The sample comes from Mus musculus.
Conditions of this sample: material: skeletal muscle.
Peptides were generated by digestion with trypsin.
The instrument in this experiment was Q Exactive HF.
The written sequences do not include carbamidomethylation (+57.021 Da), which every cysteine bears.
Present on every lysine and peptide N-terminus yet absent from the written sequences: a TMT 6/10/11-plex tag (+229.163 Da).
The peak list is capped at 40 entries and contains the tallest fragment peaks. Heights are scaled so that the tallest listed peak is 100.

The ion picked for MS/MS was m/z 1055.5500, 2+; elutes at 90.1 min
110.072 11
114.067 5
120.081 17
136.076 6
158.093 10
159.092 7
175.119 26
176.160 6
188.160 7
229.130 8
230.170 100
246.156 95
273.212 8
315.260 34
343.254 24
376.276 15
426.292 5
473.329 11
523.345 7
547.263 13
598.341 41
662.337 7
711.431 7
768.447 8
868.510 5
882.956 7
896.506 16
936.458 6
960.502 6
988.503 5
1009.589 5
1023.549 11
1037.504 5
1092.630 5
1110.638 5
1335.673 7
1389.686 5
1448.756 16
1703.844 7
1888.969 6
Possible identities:
  LM(+15.99)GDLGQLTFLEWDAR | 0.99
Molecular formula: C92[13C]4H149N22[15N]O28S
Theoretical neutral mass: 2109.0768 Da
Precursor error: +4.1 ppm
Bonds covered: 9 of 15
Protein: NADH dehydrogenase [ubiquinone] 1 alpha subcomplex subunit 9, mitochondrial (Ndufa9, Q9DC69)
Position in protein: 96-111
Order taken from the database: M2-D4, G6-Q7, F10-E12, W13-D14
What each peak is:
m/z 175.119: y1+
m/z 246.156: y2+
m/z 547.263: y4+
m/z 936.458: y7+
m/z 1037.504: y8+
m/z 1335.673: y11+
m/z 1448.756: y12+
m/z 343.254: b1+
m/z 662.337: b4+
m/z 960.502: b7+
m/z 158.093: y1-NH3+
m/z 229.130: y2-NH3+
m/z 1703.844: y15-CH4SO+
m/z 426.292: b2-CH4SO+
m/z 598.341: b4-CH4SO+
m/z 768.447: b6-CH4SO+
m/z 896.506: b7-CH4SO+
m/z 1009.589: b8-CH4SO+
m/z 1110.638: b9-CH4SO+
m/z 315.260: a1+
m/z 1023.549: p-CH4SO++
m/z 120.081: immonium F
m/z 159.092: immonium W
m/z 230.170: tag ion